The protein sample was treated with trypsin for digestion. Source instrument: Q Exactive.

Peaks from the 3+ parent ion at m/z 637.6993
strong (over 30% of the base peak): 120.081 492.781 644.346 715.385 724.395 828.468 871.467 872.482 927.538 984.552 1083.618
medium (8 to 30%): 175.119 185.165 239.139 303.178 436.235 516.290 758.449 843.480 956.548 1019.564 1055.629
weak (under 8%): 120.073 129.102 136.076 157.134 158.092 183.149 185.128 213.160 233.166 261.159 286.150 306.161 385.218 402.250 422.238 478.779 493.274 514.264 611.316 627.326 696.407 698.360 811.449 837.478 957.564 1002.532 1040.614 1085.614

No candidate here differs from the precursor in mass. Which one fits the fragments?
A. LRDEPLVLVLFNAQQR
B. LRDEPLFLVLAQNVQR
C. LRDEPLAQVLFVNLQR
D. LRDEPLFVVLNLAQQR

Choice B (LRDEPLFLVLAQNVQR). Matching the b and y ions to the spectrum gives 7 for A, 19 for B, 7 for C and 10 for D.

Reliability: confident
Explained peaks:
120.081 → Imm-F
157.134 → internal LA-CO
158.092 → y1-NH3
175.119 → y1
185.128 → internal LA
185.165 → internal LV-CO
213.160 → internal LV
233.166 → internal LF-CO
261.159 → internal LF
286.150 → y2-NH3
303.178 → y2
306.161 → b5++
385.218 → b3
402.250 → y3
436.235 → b7++
492.781 → b8++
514.264 → b4
516.290 → y4
611.316 → b5
627.326 → y5-NH3
644.346 → y5
696.407 → a6
698.360 → y6-NH3
715.385 → y6
724.395 → b6
811.449 → y7-NH3
828.468 → y7
871.467 → b7
927.538 → y8
984.552 → b8
1040.614 → y9
1055.629 → a9
1083.618 → b9